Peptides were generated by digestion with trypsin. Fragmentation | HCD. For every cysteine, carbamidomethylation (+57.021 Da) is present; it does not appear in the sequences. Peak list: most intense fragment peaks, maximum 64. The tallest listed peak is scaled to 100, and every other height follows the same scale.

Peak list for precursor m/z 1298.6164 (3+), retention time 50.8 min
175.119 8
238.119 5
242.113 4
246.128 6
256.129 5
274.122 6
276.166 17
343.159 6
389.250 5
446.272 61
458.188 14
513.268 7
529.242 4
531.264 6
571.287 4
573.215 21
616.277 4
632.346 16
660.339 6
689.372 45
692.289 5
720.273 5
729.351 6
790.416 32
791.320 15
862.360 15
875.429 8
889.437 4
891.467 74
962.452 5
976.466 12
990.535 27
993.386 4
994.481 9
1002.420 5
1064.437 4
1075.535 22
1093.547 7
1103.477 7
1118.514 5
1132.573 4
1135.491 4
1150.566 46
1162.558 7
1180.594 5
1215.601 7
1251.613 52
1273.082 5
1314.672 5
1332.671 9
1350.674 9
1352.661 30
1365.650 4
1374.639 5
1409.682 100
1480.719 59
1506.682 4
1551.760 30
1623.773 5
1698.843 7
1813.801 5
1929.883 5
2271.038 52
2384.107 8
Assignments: y1 = 175.119, internal PSA-H2O = 238.119, internal CL-CO = 246.128, internal PSA = 256.129, internal CL = 274.122, y2 = 276.166, internal PSAS = 343.159, y3 = 389.250, y4 = 446.272, internal PSASD = 458.188, b6-H2O = 513.268, internal PSASDD = 573.215, y5 = 632.346, b7-H2O = 660.339, y6 = 689.372, y7 = 790.416, b9-H2O = 875.429, y8 = 891.467, b10-H2O = 976.466, y9 = 990.535, b10 = 994.481, b11-H2O = 1075.535, b11 = 1093.547, y10 = 1150.566, b12-H2O = 1162.558, b12 = 1180.594, b13 = 1251.613, b14-H2O = 1332.671, b14 = 1350.674, y12 = 1352.661, y13 = 1409.682, y14 = 1480.719, y15 = 1551.760, y16 = 1698.843, y22 = 2271.038, y23 = 2384.107
Candidate: LSTAASFSQTVSAVCLPSASDDFAAGTTCVTTGWGLTR, 99%
Error: +0.7 ppm
Explained intensity: 84%
Backbone bonds with an ion: 22 of 37
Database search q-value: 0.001
Order taken from the database: L1-T10, P17-D22